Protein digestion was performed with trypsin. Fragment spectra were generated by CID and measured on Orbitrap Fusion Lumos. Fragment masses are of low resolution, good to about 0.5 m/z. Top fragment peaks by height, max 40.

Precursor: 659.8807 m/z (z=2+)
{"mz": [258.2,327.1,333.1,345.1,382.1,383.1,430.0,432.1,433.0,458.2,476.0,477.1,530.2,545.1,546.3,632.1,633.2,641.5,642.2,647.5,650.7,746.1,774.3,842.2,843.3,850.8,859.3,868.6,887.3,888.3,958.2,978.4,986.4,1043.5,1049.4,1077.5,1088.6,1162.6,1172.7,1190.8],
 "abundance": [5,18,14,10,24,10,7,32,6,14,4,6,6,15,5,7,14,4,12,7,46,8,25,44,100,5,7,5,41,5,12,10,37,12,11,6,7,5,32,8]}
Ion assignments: y3 = 333.1, y4 = 432.1, y5 = 545.1, y9 = 1049.4, y10 = 1162.6, b4 = 530.2, b6 = 774.3, b7 = 887.3, b8 = 986.4, b9 = 1043.5, b10 = 1172.7, a5 = 633.2, a7 = 859.3, precursor-H2O^2 = 650.7, y4 iso1 = 433.0, b7 iso1 = 888.3
Top candidate: RIPYMLIVGEK
ID confidence: very strong, 99%
Chemical formula: C61H103N15O15S
Monoisotopic mass: 1317.7479 Da
Mass error: -0.8 ppm
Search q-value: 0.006
Observed mass: 1317.747 Da